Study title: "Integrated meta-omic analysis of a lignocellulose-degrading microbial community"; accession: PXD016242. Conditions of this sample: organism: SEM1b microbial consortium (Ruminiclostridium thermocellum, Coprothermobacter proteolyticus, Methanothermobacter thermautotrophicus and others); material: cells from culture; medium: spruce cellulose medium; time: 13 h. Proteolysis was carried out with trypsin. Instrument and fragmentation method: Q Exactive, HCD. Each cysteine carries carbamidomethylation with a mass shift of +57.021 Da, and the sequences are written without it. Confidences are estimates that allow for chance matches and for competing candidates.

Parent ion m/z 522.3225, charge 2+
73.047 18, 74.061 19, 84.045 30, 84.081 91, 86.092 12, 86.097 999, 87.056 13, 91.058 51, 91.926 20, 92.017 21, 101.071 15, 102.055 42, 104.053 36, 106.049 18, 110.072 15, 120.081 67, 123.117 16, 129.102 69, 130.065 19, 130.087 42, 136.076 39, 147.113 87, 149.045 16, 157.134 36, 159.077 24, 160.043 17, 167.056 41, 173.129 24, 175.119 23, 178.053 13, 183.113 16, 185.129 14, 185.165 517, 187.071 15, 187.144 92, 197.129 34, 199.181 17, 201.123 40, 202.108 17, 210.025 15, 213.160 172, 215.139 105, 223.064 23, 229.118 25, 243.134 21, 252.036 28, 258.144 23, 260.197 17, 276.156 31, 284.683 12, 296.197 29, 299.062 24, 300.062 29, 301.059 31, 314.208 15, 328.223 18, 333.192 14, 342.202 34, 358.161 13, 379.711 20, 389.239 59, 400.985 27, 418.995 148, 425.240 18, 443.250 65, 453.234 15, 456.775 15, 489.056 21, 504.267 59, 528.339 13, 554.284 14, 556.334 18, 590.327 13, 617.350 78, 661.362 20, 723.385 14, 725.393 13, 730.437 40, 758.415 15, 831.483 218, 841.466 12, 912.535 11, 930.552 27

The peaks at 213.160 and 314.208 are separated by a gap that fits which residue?
The observed gap, 101.048, agrees with the residue mass of threonine (T), 101.048.

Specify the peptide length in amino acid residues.
Number of residues: 9.

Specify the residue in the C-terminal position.
Lysine (K).

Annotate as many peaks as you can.
86.097 imm(L/I), 185.165 a2, 831.483 y7, 213.160 b2, 215.139 TL internal, 187.144 TL-28 internal, 84.081 imm(K-17), 147.113 y1, 617.350 y5, 129.102 y1-18, 443.250 TLLN[+0.9840] internal, 504.267 y4, 389.239 y3, 102.055 imm(E), 130.087 y1-17, 730.437 y6, 201.123 VT internal, 342.202 LLN[+0.9840] internal, 197.129 TL-18 internal, 276.156 y2, 84.045 imm(E-18), 296.197 b3-18, 930.552 y8, 229.118 LN[+0.9840] internal, 173.129 VT-28 internal, 258.144 y2-18, 243.134 LE internal, 74.061 imm(T), 328.223 TLL internal, 183.113 VT-18 internal, 314.208 b3, 456.775 y8-18^2, 358.161 N[+0.9840]LE internal, 912.535 y8-18

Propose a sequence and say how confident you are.
  IVTLLN[+0.9840]LEK 99%

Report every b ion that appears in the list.
b2 and b3.

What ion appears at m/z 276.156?
At m/z 276.156 the ion is y2, which denotes the last 2 residues (EK), charge 1+.